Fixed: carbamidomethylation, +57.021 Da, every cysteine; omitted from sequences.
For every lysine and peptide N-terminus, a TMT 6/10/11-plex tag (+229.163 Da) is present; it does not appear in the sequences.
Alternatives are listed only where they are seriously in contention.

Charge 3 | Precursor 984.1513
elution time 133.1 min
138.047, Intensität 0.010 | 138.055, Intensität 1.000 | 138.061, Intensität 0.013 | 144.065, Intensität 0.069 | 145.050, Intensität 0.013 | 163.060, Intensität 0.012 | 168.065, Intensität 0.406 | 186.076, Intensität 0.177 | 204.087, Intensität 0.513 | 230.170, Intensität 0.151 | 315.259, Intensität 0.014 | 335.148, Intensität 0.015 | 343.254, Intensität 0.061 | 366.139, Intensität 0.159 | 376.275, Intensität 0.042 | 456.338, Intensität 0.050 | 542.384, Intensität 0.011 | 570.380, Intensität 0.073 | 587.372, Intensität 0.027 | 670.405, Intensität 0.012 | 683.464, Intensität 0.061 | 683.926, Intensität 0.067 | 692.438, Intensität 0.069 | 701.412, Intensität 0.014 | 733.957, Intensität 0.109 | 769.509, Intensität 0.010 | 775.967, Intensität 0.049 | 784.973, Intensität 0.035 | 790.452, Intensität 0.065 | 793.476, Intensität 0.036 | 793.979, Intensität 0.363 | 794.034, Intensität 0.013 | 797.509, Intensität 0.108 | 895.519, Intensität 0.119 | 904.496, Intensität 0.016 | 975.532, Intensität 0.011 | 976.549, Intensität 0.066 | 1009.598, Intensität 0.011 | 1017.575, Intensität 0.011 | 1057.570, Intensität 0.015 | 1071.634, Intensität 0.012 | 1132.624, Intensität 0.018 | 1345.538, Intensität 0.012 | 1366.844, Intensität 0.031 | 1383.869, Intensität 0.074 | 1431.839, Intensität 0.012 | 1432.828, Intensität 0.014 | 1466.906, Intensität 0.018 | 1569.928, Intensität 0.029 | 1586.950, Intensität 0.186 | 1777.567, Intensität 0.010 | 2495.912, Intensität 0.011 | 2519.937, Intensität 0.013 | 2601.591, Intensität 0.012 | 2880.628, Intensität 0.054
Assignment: LLNINPNK carrying about 1566 Da of N-glycan of unsettled composition, taking the precursor as the M+1 isotope peak
Conf.: 90%
Ion assignments:
138.047, Intensität 0.010 unassigned | 138.055, Intensität 1.000 oxonium HexNAc fragment | 138.061, Intensität 0.013 unassigned | 144.065, Intensität 0.069 oxonium HexNAc fragment | 145.050, Intensität 0.013 unassigned | 163.060, Intensität 0.012 unassigned | 168.065, Intensität 0.406 oxonium HexNAc-2H2O | 186.076, Intensität 0.177 oxonium HexNAc-H2O | 204.087, Intensität 0.513 oxonium HexNAc | 230.170, Intensität 0.151 cleaved tag | 315.259, Intensität 0.014 a1 | 335.148, Intensität 0.015 unassigned | 343.254, Intensität 0.061 b1 | 366.139, Intensität 0.159 oxonium HexHexNAc | 376.275, Intensität 0.042 y1 | 456.338, Intensität 0.050 b2 | 542.384, Intensität 0.011 a3 | 570.380, Intensität 0.073 b3 | 587.372, Intensität 0.027 y3 | 670.405, Intensität 0.012 unassigned | 683.464, Intensität 0.061 b4 | 683.926, Intensität 0.067 unassigned | 692.438, Intensität 0.069 Y0(2+) | 701.412, Intensität 0.014 y4 | 733.957, Intensität 0.109 unassigned | 769.509, Intensität 0.010 a5 | 775.967, Intensität 0.049 unassigned | 784.973, Intensität 0.035 unassigned | 790.452, Intensität 0.065 unassigned | 793.476, Intensität 0.036 unassigned | 793.979, Intensität 0.363 Y1(2+) | 794.034, Intensität 0.013 unassigned | 797.509, Intensität 0.108 b5 | 895.519, Intensität 0.119 Y2(2+) | 904.496, Intensität 0.016 unassigned | 975.532, Intensität 0.011 unassigned | 976.549, Intensität 0.066 Y3(2+) | 1009.598, Intensität 0.011 unassigned | 1017.575, Intensität 0.011 unassigned | 1057.570, Intensität 0.015 Y4(2+) | 1071.634, Intensität 0.012 unassigned | 1132.624, Intensität 0.018 unassigned | 1345.538, Intensität 0.012 unassigned | 1366.844, Intensität 0.031 unassigned | 1383.869, Intensität 0.074 Y0 | 1431.839, Intensität 0.012 unassigned | 1432.828, Intensität 0.014 unassigned | 1466.906, Intensität 0.018 unassigned | 1569.928, Intensität 0.029 unassigned | 1586.950, Intensität 0.186 Y1 | 1777.567, Intensität 0.010 unassigned | 2495.912, Intensität 0.011 unassigned | 2519.937, Intensität 0.013 unassigned | 2601.591, Intensität 0.012 unassigned | 2880.628, Intensität 0.054 unassigned

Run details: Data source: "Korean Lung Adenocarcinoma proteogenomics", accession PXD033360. Species of origin: Homo sapiens. Sample details: material: lung tissue; clinical group: never-smoker lung adenocarcinoma without EGFR or ALK alteration; extract: tryptic peptides, high-pH reversed-phase fraction, global proteome; fraction: 20. The proteins were cleaved with trypsin. Mass spectrometer: Q Exactive. Fragmentation method: HCD.